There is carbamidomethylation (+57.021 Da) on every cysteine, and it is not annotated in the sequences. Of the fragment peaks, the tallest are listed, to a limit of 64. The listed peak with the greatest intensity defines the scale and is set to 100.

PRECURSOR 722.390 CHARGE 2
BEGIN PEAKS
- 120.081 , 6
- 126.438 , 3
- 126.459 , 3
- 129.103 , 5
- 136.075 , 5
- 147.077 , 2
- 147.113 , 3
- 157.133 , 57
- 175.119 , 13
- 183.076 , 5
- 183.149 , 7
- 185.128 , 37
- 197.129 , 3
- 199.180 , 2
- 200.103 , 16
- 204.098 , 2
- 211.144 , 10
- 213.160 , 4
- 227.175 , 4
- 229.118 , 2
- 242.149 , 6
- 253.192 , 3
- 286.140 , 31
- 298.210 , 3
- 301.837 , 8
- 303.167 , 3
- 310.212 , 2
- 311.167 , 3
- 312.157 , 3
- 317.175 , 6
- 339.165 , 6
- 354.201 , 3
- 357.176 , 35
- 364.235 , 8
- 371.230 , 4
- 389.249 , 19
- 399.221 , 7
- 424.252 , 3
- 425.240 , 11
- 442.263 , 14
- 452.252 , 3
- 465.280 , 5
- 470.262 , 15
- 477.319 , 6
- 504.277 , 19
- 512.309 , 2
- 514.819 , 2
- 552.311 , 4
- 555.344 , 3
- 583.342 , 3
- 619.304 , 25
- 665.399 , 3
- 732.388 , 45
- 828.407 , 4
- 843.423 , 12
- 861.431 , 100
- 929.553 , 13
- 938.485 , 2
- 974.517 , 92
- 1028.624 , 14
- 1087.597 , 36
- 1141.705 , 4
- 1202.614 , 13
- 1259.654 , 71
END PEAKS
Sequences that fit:
1. ALGDLLELDDTIR	0.99
Molecular formula: C62H106N16O23
Monoisotopic mass: 1442.7617 Da
Bond coverage: 10 of 12
Organism: Sordaria macrospora
Observed mass: 1442.765 Da
Ions assigned: 175.119 = y1 | 389.249 = y3 | 504.277 = y4 | 619.304 = y5 | 732.388 = y6 | 861.431 = y7 | 974.517 = y8 | 1087.597 = y9 | 1202.614 = y10 | 1259.654 = y11 | 185.128 = b2 | 242.149 = b3 | 357.176 = b4 | 470.262 = b5 | 583.342 = b6 | 843.423 = y7-H2O | 339.165 = b4-H2O | 452.252 = b5-H2O | 157.133 = a2 | 442.263 = a5 | 199.180 = internal-LL-CO | 227.175 = internal-LL | 229.118 = internal-DL | 286.140 = internal-LGD | 399.221 = internal-LGDL

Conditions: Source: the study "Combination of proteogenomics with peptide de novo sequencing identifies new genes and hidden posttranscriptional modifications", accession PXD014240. The sample comes from Sordaria macrospora. Conditions of this sample: strain: R19027 (wild type); genotype: wild type; genome: PRJNA391581; material: mycelium; time: 7 days; medium: BMM liquid medium; method: trypsin digestion, pH 8. Peptides were produced with trypsin as the protease.